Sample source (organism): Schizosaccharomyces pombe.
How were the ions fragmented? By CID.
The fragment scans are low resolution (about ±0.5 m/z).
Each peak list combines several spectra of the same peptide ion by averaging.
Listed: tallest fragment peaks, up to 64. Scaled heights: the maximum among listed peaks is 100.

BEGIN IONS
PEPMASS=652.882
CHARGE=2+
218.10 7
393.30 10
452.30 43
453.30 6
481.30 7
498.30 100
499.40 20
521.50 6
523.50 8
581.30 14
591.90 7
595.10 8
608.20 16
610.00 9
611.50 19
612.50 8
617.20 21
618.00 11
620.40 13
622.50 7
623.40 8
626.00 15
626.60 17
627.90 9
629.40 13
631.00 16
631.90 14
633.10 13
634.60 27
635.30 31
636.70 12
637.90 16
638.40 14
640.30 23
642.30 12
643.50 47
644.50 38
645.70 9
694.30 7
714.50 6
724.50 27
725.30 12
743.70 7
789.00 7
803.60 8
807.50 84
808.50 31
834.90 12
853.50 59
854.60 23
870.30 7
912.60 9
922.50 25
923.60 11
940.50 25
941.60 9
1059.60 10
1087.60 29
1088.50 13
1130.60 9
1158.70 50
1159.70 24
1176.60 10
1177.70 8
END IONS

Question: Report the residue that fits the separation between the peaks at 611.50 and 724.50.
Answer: Subtraction gives 113.00, which matches the residue mass of leucine or isoleucine (L/I) (113.08).

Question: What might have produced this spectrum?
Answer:
* RLIDLLESFAK	confident

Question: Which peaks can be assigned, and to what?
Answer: y2 = 218.10, y4 = 452.30, y5 = 581.30, y6 = 694.30, y7 = 807.50, y8 = 922.50, b4 = 498.30, b5 = 611.50, b6 = 724.50, b7 = 853.50, b8 = 940.50, b9 = 1087.60, b10 = 1158.70, b4-17 = 481.30, a8 = 912.60, a9 = 1059.60, precursor-18^2+ = 643.50, y4 iso1 = 453.30, b4 iso1 = 499.40, b5 iso1 = 612.50, y7 iso1 = 808.50, b7 iso1 = 854.60, y8 iso1 = 923.60, b8 iso1 = 941.60, b9 iso1 = 1088.50, b10 iso1 = 1159.70